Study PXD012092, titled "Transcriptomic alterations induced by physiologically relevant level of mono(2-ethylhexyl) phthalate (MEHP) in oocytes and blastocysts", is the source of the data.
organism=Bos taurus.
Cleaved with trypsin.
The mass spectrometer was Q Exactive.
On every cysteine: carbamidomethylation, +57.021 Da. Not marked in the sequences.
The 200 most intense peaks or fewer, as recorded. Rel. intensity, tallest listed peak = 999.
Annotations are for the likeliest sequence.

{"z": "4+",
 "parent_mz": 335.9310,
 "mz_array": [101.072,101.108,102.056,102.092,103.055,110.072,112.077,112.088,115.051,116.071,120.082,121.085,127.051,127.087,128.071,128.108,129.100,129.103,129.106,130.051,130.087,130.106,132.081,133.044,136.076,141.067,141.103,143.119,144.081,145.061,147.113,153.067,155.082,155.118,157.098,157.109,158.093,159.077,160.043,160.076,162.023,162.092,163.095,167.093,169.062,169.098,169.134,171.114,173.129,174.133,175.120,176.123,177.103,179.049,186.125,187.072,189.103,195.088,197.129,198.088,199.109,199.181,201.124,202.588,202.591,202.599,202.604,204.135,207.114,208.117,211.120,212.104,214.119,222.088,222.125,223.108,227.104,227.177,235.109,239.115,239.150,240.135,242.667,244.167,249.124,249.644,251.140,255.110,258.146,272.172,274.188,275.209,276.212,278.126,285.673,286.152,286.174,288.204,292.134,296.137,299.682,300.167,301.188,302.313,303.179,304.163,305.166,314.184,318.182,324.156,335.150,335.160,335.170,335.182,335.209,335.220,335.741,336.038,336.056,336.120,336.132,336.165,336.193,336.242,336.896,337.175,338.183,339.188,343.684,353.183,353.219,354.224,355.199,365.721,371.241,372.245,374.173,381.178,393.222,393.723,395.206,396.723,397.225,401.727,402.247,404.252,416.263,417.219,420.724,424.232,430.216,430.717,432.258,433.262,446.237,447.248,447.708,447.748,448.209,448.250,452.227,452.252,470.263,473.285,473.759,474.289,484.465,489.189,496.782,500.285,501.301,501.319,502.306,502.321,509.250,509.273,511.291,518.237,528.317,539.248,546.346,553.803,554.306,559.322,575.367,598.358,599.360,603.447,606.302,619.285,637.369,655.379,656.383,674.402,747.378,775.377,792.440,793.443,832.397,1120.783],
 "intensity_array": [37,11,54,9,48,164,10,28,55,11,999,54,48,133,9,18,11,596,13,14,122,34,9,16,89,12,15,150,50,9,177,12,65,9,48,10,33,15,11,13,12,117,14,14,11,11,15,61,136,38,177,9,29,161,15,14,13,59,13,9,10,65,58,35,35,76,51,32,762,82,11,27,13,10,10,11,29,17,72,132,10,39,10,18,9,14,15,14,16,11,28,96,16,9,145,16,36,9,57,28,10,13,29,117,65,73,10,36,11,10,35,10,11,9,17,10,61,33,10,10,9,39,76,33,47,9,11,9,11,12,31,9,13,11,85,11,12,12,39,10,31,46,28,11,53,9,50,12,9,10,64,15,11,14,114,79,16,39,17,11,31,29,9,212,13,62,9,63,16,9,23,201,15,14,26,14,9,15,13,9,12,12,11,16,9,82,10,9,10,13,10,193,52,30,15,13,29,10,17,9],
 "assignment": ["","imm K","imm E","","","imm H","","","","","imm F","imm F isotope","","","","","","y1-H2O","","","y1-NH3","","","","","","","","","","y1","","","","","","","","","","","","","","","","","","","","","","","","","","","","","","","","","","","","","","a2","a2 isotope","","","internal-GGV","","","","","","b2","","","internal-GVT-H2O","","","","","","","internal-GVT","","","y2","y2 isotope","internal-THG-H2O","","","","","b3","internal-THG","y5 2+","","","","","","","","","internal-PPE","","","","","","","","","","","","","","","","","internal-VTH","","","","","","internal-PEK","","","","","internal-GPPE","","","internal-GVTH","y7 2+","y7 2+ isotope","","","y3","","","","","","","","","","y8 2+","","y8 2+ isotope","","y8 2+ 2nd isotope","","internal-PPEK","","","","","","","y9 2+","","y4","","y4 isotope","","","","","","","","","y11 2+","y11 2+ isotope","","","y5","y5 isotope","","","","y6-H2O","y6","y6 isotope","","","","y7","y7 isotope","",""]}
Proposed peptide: SFGGVTHGPPEKK (very strong, 99%)
Share of listed intensity explained: 44%
Cleavages seen: 11 of 12
From protein: Very long-chain specific acyl-CoA dehydrogenase, mitochondrial (ACADVL, P48818)
Position in protein: 287-299
Observed mass: 1339.695 Da